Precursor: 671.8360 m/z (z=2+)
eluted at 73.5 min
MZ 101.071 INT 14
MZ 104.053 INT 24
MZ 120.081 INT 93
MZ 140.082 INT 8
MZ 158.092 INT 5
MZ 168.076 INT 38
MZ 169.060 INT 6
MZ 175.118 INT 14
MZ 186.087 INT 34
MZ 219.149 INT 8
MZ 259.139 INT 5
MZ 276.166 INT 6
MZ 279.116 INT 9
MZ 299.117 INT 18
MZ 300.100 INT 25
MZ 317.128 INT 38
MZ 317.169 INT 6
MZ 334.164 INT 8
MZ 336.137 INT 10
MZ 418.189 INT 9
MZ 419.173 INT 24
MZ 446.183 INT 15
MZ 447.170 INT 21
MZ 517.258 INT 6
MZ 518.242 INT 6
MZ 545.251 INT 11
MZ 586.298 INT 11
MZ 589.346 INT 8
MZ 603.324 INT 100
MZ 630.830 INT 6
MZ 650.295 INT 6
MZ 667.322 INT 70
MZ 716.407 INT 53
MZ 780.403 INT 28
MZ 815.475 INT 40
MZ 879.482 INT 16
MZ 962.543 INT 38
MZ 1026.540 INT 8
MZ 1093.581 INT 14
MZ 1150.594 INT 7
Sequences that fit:
* QGMFVIPFM[+15.9949]TR, 0.99
Calculated monoisotopic mass: 1341.6573 Da
Precursor mass error: +0.1 ppm
Share of listed intensity explained: 89%
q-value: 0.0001
Source protein: Photosystem II CP47 reaction center protein (psbB, P56777)
Position in protein: 58-68
Taxon: Arabidopsis thaliana
Neutral mass: 1341.657 Da
Marked peaks:
101.071,a1
104.053,immonium M
120.081,immonium F
158.092,a2
168.076,b2-H2O
169.060,b2-NH3
175.118,y1
186.087,b2
259.139,y2-NH3
276.166,y2
279.116,int MF
299.117,b3-H2O
300.100,b3-NH3
317.128,b3
334.164,y5²⁺
336.137,int GMF
446.183,b4-H2O
447.170,b4-NH3
545.251,b5-H2O
603.324,y5-CH4SO
650.295,y5-NH3
667.322,y5
716.407,y6-CH4SO
780.403,y6
815.475,y7-CH4SO
879.482,y7
962.543,y8-CH4SO
1026.540,y8
1093.581,y9-CH4SO

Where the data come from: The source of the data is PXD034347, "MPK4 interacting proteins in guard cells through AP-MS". Organism(s): Arabidopsis thaliana. Sample conditions: treatment: bait: anti-FLAG immunoprecipitation; extract: anti-FLAG immunoprecipitate. Proteolysis was carried out with trypsin. MS2 spectra: HCD, acquired on Q Exactive.